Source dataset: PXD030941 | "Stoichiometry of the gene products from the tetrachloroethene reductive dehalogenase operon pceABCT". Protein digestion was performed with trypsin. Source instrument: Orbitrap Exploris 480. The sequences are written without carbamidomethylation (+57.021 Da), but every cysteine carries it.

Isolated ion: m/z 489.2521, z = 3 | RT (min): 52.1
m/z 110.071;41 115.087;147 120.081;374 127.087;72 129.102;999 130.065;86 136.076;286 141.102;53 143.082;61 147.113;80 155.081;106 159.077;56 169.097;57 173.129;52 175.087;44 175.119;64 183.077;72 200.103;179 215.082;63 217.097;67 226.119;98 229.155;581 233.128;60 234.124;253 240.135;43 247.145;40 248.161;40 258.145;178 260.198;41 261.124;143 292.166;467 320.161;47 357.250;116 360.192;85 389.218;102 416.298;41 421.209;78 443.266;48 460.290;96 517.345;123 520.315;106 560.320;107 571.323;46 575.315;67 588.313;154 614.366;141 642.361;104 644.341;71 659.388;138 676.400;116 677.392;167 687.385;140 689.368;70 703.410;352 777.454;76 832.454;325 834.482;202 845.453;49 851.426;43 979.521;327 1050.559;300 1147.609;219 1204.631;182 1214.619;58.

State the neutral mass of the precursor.
(m/z − 1.00728) × 3 = 1464.734 Da.

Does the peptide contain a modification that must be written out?
No, nothing to report.

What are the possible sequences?
NFGPAFEGETIRK
Confidence: 0.99

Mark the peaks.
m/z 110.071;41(unknown) 115.087;147(unknown) 120.081;374(imm(F)) 127.087;72(unknown) 129.102;999(y1-18) 130.065;86(unknown) 136.076;286(unknown) 141.102;53(unknown) 143.082;61(unknown) 147.113;80(y1) 155.081;106(unknown) 159.077;56(unknown) 169.097;57(unknown) 173.129;52(unknown) 175.087;44(unknown) 175.119;64(unknown) 183.077;72(unknown) 200.103;179(unknown) 215.082;63(unknown) 217.097;67(unknown) 226.119;98(internal-GPA) 229.155;581(unknown) 233.128;60(unknown) 234.124;253(a2) 240.135;43(unknown) 247.145;40(unknown) 248.161;40(unknown) 258.145;178(unknown) 260.198;41(unknown) 261.124;143(unknown) 292.166;467(unknown) 320.161;47(unknown) 357.250;116(unknown) 360.192;85(unknown) 389.218;102(unknown) 416.298;41(y3) 421.209;78(unknown) 443.266;48(unknown) 460.290;96(unknown) 517.345;123(y4) 520.315;106(unknown) 560.320;107(unknown) 571.323;46(unknown) 575.315;67(unknown) 588.313;154(unknown) 614.366;141(unknown) 642.361;104(unknown) 644.341;71(unknown) 659.388;138(unknown) 676.400;116(unknown) 677.392;167(unknown) 687.385;140(unknown) 689.368;70(unknown) 703.410;352(y6) 777.454;76(unknown) 832.454;325(y7) 834.482;202(unknown) 845.453;49(unknown) 851.426;43(unknown) 979.521;327(y8) 1050.559;300(y9) 1147.609;219(y10) 1204.631;182(y11) 1214.619;58(unknown).

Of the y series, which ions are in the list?
y1, y3, y4, y6, y7, y8, y9, y10 and y11.

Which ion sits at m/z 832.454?
The ion at m/z 832.454 is y7, corresponding to the last 7 residues (EGETIRK), charge 1+.

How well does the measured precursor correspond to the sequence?
From the calculated m/z, 489.2527, an error of -1.1 ppm follows.

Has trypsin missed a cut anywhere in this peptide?
Missed after R12; count 1.